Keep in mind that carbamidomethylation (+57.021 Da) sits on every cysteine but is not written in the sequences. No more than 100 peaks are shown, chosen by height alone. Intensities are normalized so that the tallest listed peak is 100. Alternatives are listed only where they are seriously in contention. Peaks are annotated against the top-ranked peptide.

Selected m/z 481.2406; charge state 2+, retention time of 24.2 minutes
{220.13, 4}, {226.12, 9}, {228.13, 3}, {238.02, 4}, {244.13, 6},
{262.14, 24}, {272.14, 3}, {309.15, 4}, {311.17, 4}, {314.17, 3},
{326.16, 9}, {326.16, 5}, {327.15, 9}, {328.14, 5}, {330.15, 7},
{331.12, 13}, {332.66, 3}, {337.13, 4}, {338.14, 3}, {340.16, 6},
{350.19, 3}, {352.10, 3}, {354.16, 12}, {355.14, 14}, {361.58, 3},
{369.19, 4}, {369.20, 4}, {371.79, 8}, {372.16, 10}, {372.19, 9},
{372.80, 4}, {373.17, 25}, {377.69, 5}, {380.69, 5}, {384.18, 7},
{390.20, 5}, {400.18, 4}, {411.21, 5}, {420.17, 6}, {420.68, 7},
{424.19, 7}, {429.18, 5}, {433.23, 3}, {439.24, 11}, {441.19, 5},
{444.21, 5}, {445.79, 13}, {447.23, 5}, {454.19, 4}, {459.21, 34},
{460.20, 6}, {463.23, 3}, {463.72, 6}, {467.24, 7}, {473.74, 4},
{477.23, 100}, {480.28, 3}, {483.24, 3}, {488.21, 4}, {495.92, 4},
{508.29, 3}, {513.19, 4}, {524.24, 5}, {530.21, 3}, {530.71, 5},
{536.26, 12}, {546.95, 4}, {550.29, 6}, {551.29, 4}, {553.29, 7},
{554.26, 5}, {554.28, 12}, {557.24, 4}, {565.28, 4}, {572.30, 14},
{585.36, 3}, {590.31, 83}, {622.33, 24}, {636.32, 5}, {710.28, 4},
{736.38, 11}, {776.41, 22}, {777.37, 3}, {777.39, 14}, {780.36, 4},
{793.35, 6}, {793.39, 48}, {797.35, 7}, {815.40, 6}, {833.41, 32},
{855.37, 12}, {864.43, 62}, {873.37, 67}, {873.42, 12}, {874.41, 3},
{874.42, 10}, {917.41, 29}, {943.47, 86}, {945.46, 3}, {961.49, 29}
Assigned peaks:
262.14	y2 +DK
390.20	y3 +Q
477.23	y4 +S
590.31	y5 +L
776.41	y6 +W
833.41	y7 +G
372.16	b3 +QGW
244.13	y2-H2O
372.19	y3-H2O
373.17	y3-NH3
460.20	y4-NH3
572.30	y5-H2O
815.40	y7-H2O
354.16	b3-H2O
355.14	b3-NH3
467.24	b4-H2O
554.28	b5-H2O
797.35	b7-H2O
331.12	internal SQD
444.21	internal LSQD
Sequence: QGWLSQDK, 0.99
Mods: none | Elemental formula: C42H64N12O14 | Theoretical neutral mass: 960.4665 Da | Explained intensity: 35% | Bonds covered: 6 of 7 | Source protein: Malate dehydrogenase (mdh, B8GVT2) | Precursor neutral mass: 960.467 Da | Residues whose order the peaks leave open: D7-K8

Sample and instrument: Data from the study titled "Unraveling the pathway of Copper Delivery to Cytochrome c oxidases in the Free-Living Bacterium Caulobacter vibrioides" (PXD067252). The sample analysed here came from Caulobacter vibrioides NA1000. Sample details: strain: NA1000; material: whole cells. Proteolytic enzyme: trypsin. The spectra were recorded on timsTOF Pro.